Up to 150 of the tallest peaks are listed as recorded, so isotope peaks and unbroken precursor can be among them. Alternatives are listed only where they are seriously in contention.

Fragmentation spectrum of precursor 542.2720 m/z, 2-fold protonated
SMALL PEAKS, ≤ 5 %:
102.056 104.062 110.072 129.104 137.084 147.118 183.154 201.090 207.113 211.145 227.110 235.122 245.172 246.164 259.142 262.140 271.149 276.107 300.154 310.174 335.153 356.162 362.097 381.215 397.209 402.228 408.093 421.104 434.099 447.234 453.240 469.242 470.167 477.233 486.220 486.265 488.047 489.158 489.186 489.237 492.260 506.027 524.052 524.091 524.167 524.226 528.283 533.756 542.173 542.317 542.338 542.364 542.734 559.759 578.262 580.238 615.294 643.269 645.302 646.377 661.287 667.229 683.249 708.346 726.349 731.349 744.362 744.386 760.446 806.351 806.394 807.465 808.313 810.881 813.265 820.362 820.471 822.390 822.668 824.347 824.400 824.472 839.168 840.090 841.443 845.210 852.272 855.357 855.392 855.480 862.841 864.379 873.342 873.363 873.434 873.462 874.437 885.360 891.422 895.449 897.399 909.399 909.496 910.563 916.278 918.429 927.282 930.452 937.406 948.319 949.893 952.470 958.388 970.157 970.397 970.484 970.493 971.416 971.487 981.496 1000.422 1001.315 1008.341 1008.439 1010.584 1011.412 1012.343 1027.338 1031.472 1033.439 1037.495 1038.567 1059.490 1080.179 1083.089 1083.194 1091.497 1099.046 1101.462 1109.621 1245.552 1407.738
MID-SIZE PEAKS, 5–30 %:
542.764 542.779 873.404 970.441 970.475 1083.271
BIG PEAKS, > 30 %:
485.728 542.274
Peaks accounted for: 310.174 (y2 +YK) | 381.215 (y3 +A) | 528.283 (y4 +F) | 744.362 (y6 +ES) | 873.404 (y7 +E) | 970.441 (y8 +P) | 485.728 (y8^2) | 211.145 (b2 +LP) | 129.104 (y1-18) | 726.349 (y6-18) | 855.392 (y7-18) | 533.756 (precursor-17^2) | 542.274 (precursor^2) | 661.287 (int. PEESFA) | 102.056 (immonium E)
Best match: LPEESFAYK
Certainty: confident, 99%
Modifications: none
Formula: C51H74N10O16
Error: +0.9 ppm
Share of listed intensity explained: 49%
Observed mass: 1082.529 Da

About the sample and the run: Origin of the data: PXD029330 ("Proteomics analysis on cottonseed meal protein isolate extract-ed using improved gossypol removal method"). The biological material was derived from Gossypium hirsutum. Alkaline protein extraction and acid precipitation, then 0.34 M phosphoric acid in 95% ethanol gossypol removal. Filter-based trypsin digestion. Nano-LC C18, 75 min gradient, TripleTOF 6600 data-dependent acquisition, top 30 precursors. The peptides result from digestion with trypsin. Data acquired on TripleTOF 6600.